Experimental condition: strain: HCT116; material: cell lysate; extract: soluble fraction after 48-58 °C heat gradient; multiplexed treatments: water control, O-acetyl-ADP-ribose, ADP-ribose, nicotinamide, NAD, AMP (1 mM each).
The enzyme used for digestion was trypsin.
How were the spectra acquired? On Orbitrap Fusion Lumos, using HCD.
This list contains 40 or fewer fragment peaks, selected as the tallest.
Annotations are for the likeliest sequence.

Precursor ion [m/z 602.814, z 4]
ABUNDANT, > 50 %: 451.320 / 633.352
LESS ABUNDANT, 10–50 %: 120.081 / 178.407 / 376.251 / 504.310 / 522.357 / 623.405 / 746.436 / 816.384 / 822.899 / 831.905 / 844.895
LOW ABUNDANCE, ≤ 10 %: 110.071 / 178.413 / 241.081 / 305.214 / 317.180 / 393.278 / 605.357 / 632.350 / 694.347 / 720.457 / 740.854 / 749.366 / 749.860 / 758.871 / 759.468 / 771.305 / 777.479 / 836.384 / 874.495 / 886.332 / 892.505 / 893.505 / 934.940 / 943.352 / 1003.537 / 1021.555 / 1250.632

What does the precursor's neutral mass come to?
It comes to 2407.227 Da, via (m/z − 1.00728) × 4.

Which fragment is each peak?
y1 +K[+304.2071] 451.320
y2 +A 522.357
y3 +T 623.405
y4 +P 720.457
y5 +G 777.479
y6 +D 892.505
y12(2+) 831.905
b1 +[+304.2071]-A 376.251
b2 +Q 504.310
b3 +E 633.352
b4 +I 746.436
b5 +F 893.505
b6 +Q 1021.555
b8 +DN 1250.632
b9(2+) +H 694.347
b10(2+) +E 758.871
b11(2+) +D 816.384
b12(2+) +G 844.895
y5-H2O 759.468
y6-H2O 874.495
y11-H2O(2+) 749.366
y12-H2O(2+) 822.899
b10-H2O(2+) 749.860
b12-NH3(2+) 836.384
b14-H2O(2+) 934.940
a3 605.357
immonium H 110.071
immonium F 120.081
cleaved tag 305.214

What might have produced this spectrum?
1) [+304.2071]-AQEIFQDNHEDGPTAK[+304.2071] | 0.99

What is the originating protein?
X-ray repair cross-complementing protein 5 (XRCC5, P13010), residues 550 to 565.

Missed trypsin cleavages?
Count: 0.

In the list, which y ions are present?
y1, y2, y3, y4, y5, y6 and y12.

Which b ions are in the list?
b1, b2, b3, b4, b5, b6, b8, b9, b10, b11 and b12.